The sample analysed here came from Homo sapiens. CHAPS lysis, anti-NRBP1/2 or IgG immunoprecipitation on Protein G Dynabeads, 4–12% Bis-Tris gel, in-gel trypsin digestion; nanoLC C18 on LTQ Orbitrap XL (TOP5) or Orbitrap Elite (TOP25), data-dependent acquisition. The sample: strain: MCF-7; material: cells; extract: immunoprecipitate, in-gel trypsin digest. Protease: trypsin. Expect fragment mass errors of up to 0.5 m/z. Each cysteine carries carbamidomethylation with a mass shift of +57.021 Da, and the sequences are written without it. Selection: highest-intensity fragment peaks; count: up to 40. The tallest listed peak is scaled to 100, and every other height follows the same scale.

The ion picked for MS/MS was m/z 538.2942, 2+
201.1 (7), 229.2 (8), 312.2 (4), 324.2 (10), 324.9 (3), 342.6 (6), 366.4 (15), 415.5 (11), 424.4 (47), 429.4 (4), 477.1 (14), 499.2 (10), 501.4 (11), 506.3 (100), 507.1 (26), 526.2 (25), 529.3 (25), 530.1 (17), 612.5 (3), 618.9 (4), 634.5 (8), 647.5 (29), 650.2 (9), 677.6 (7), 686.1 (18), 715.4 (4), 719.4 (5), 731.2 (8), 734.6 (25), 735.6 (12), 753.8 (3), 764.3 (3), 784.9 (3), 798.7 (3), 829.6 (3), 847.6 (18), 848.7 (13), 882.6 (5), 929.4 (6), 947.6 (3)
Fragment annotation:
y5	647.5
y6	734.6
y7	847.6
y7^2+	424.4
b2	229.2
b4	429.4
b5	526.2
b8	929.4
y7-H2O	829.6
y7-H2O^2+	415.5
a2	201.1
b3-H2O or y5^2+	324.2
precursor-H2O^2+	529.3
y6 13C	735.6
Call: VELSPM[+15.9949]QKK
Match confidence: 0.98
Precursor mass error: -0.4 ppm | Bonds covered: 5 of 8 | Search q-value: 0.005 | Observed mass: 1074.574 Da | Order taken from the database: V1-E2, M6-K8